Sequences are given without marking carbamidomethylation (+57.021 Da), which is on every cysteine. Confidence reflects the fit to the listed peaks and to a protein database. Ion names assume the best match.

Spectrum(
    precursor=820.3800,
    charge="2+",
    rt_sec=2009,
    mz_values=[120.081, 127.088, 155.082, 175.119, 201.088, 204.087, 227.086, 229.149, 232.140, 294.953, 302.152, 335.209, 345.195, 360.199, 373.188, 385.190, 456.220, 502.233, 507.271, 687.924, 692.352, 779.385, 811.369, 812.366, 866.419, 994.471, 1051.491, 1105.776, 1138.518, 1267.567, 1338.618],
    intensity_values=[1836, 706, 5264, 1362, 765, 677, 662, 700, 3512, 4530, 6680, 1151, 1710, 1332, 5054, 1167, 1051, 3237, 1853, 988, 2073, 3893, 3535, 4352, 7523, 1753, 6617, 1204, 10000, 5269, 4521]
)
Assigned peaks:
120.081	F immonium
127.088	a2
155.082	b2
175.119	y1
201.088	internal-AE
232.140	y2
302.152	b3
345.195	a4
360.199	y3
373.188	b4
502.233	b5
507.271	y4
692.352	y6
779.385	y7
811.369	parent-H2O 2+
866.419	y8
994.471	y9
1051.491	y10
1138.518	y11
1267.567	y12
1338.618	y13
Match: PGFAESGQSSGQFQGR, 99%
Mods: none; Molecular formula: C69H102N22O25; Precursor mass error: +4.1 ppm; Bond coverage: 13 of 15; Taxon: Homo sapiens; Precursor neutral mass: 1638.745 Da; Stretches of unproven order: P1-G2, G11-Q12

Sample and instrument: Sample: Homo sapiens. The technique used to fragment the peptides was HCD.